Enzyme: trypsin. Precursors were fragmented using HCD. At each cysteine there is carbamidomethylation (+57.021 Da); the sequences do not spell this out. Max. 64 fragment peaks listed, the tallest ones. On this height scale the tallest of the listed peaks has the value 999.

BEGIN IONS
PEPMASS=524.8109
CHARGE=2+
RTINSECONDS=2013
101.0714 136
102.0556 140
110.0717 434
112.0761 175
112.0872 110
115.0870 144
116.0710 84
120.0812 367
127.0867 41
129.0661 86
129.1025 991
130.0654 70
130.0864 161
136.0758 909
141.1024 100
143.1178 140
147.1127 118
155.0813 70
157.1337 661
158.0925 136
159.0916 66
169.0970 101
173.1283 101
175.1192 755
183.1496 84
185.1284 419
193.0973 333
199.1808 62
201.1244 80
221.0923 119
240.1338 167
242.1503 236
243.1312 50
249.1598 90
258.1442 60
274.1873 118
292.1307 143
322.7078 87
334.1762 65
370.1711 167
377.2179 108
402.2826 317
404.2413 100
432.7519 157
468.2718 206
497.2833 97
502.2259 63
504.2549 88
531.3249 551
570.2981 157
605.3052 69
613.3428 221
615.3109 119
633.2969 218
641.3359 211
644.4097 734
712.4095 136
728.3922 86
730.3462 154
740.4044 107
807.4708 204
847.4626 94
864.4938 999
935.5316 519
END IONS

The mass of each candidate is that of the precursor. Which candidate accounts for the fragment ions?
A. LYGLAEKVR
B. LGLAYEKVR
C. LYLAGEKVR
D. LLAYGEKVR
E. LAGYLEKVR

The answer is E, LAGYLEKVR. Matched b and y fragment ions: 7 for A, 6 for B, 6 for C, 6 for D and 14 for E.

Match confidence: 0.99
What each peak is:
175.1192 y1
274.1873 y2
402.2826 y3
531.3249 y4
644.4097 y5
322.7078 y5^2
807.4708 y6
404.2413 y6^2
864.4938 y7
432.7519 y7^2
935.5316 y8
468.2718 y8^2
185.1284 b2
242.1503 b3
158.0925 y1-NH3
847.4626 y7-NH3
157.1337 a2
101.0714 internal AG-CO
129.0661 internal AG
193.0973 internal GY-CO
221.0923 internal GY
240.1338 internal EK-H2O
258.1442 internal EK
292.1307 internal AGY
334.1762 internal GYL
102.0556 E immonium
112.0872 R-NH3 immonium
136.0758 Y immonium